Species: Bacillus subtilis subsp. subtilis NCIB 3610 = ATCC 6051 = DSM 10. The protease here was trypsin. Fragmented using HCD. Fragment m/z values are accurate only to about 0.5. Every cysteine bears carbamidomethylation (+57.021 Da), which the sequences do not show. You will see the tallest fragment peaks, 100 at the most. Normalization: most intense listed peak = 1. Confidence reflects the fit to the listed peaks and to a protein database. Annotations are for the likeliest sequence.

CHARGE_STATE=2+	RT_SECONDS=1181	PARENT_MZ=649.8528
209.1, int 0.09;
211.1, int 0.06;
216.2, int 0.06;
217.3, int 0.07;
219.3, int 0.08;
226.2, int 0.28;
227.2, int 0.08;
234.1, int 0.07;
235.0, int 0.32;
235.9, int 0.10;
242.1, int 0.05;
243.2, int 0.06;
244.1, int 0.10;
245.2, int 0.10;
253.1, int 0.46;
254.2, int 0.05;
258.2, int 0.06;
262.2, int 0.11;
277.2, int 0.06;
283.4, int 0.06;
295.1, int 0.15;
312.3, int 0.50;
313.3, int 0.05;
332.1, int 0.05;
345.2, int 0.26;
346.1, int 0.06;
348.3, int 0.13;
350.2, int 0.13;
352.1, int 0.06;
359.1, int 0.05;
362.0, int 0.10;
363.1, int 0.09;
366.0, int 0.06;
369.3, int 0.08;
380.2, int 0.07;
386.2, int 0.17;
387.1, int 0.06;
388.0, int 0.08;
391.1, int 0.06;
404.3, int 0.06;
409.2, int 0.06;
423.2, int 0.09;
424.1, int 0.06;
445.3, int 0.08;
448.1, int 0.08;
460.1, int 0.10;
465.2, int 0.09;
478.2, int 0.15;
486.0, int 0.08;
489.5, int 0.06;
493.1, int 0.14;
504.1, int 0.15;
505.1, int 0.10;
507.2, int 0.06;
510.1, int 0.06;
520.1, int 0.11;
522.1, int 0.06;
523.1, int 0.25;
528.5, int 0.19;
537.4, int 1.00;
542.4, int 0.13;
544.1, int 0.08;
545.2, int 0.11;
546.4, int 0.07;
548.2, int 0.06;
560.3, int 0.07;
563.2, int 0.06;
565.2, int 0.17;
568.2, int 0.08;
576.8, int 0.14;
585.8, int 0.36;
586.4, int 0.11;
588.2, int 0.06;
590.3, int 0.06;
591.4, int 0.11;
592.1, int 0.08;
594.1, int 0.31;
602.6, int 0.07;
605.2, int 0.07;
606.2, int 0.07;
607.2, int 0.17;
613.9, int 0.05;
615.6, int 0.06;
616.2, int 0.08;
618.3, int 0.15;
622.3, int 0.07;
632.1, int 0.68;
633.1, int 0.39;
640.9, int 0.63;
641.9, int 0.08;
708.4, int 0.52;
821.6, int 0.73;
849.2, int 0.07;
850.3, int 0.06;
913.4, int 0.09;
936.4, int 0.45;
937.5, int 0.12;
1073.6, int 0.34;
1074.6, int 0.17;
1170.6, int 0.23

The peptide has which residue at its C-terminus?
Residue: arginine (R).

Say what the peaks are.
312.3 [y2 +HR]; 708.4 [y6]; 821.6 [y7 +L]; 936.4 [y8 +D]; 1073.6 [y9 +H]; 537.4 [y9++]; 1170.6 [y10 +P]; 585.8 [y10++]; 226.2 [b2 +KP]; 478.2 [b4 +HD]; 591.4 [b5 +L]; 295.1 [y2-NH3]; 423.2 [y3-H2O]; 209.1 [b2-NH3]; 345.2 [b3-H2O]; 640.9 [prec-H2O++]; 937.5 [y8 isotope]; 1074.6 [y9 isotope]

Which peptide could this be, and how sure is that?
KPHDLGPLEHR (0.99)